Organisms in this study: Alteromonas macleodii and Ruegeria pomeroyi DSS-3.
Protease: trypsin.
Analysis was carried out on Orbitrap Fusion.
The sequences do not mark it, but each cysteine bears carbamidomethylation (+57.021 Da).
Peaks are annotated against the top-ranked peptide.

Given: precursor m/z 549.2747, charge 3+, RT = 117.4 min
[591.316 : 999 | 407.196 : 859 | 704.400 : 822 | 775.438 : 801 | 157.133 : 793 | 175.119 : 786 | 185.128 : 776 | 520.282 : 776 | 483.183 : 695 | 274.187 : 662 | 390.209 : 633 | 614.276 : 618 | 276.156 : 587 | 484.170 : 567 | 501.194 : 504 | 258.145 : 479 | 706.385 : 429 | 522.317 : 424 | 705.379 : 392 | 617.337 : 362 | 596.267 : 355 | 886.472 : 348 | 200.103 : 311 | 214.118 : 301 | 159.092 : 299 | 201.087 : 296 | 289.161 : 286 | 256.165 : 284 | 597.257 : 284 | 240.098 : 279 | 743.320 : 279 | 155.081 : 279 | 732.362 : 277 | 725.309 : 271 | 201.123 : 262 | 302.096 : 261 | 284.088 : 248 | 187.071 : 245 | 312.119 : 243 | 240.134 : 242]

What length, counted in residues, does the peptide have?
15 residues.

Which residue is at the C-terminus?
Lysine (K)

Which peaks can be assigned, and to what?
276.156,y2 +EK
407.196,y3 +M
520.282,y4 +L
591.316,y5 +A
704.400,y6 +L
775.438,y7 +A
200.103,b2 +QA
501.194,b5 +EGD
614.276,b6 +L
743.320,b7 +E
258.145,y2-H2O
886.472,y8-NH3
312.119,b3-NH3
483.183,b5-H2O
484.170,b5-NH3
596.267,b6-H2O
597.257,b6-NH3
725.309,b7-H2O
157.133,int. AL-CO
185.128,int. AL
187.071,int. EG
201.087,int. AE
256.165,int. ALA
284.088,int. EGD-H2O
302.096,int. EGD

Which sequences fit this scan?
1. QAEGDLEQALALMEK [99%]

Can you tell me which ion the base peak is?
m/z 591.316 is y5: the last 5 residues (ALMEK), charge 1+.

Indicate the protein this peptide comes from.
Octaprenyl diphosphate synthase (ddsA, Q5LX97, Ruegeria pomeroyi), residues 272 to 286.

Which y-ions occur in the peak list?
y2, y3, y4, y5, y6 and y7.